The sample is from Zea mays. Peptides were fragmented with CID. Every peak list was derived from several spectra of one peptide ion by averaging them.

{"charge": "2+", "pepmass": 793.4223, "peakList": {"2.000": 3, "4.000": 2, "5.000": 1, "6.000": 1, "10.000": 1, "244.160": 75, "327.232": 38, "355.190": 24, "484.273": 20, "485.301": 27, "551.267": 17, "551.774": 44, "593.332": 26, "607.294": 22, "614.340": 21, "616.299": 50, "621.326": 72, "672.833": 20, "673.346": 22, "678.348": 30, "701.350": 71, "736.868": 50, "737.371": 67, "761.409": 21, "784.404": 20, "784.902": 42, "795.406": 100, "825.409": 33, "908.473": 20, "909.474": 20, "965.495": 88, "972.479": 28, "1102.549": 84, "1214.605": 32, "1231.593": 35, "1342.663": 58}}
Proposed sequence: IAGIEHGFFELQPK
Est. probability: 99%
Mods: none
Elemental formula: C75H112N18O20
Theoretical neutral mass: 1584.8300 Da
Residues whose order the peaks leave open: P13-K14
Fragment annotation: 244.160 y2, 355.190 y3-NH3, 484.273 b5, 485.301 y4, 551.267 b10++, 551.774 y9++, 593.332 a6, 607.294 y10-H2O++, 614.340 y5, 616.299 y10++, 621.326 b6, 672.833 y11++, 673.346 y11++ isotope, 678.348 b7, 701.350 y12++, 736.868 y13++, 737.371 y13++ isotope, 761.409 y6, 784.404 parent-H2O++, 784.902 parent-NH3++, 825.409 b8, 908.473 y7, 909.474 y7 isotope, 965.495 y8, 972.479 b9, 1102.549 y9, 1214.605 b11, 1231.593 y10, 1342.663 b12